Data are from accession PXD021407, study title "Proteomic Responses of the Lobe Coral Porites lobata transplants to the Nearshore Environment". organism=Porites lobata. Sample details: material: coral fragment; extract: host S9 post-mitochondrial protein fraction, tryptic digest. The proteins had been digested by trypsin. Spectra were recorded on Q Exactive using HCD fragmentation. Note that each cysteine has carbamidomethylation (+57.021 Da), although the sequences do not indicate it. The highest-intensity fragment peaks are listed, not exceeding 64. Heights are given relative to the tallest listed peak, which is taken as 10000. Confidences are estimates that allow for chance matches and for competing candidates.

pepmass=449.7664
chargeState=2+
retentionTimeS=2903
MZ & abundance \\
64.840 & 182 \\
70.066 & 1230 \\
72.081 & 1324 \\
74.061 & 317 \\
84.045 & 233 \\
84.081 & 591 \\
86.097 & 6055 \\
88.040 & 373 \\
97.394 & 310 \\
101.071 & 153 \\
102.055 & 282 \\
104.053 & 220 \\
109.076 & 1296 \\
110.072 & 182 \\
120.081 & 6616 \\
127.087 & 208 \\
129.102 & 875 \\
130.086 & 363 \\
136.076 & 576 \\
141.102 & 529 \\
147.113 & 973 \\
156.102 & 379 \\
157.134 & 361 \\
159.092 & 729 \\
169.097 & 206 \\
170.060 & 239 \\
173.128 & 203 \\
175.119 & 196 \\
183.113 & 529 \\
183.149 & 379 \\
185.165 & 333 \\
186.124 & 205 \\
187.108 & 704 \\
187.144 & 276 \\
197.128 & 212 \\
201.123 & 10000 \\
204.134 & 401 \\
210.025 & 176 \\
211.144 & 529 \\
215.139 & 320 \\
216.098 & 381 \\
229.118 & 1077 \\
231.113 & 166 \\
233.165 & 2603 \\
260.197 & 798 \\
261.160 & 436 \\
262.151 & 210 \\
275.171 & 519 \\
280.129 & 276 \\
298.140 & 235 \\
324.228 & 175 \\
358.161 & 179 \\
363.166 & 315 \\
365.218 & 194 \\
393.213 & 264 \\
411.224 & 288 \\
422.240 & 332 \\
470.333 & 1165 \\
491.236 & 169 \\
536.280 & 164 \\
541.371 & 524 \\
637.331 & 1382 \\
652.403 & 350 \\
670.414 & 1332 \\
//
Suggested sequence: DIEAPIIK (confident)
PTMs: none
Elemental formula: C41H71N9O13
Precursor mass error: +1.2 ppm
Intensity explained: 55%
Backbone bonds with an ion: 5 of 7
Ions assigned: {"y1 +K": 147.113, "y2 +I": 260.197, "y4 +PI": 470.333, "y5 +A": 541.371, "y6 +E": 670.414, "b2 +DI": 229.118, "b3 +E": 358.161, "y1-H2O": 129.102, "y1-NH3": 130.086, "y6-H2O": 652.403, "a1": 88.040, "a2": 201.123, "AP-CO internal": 141.102, "AP internal": 169.097, "PI-CO internal": 183.149, "PI internal": 211.144, "EAP-H2O internal": 280.129, "EAP internal": 298.140, "PII internal": 324.228, "IEAP internal": 411.224, "immonium P": 70.066, "immonium E-H2O": 84.045, "immonium K-NH3": 84.081, "immonium L/I": 86.097, "immonium E": 102.055}
Likely co-fragmented peptide: FLTNFAGK (2+), giving y2 204.134, b2 261.160, y3 275.171, y4 422.240, y5 536.280, y6 637.331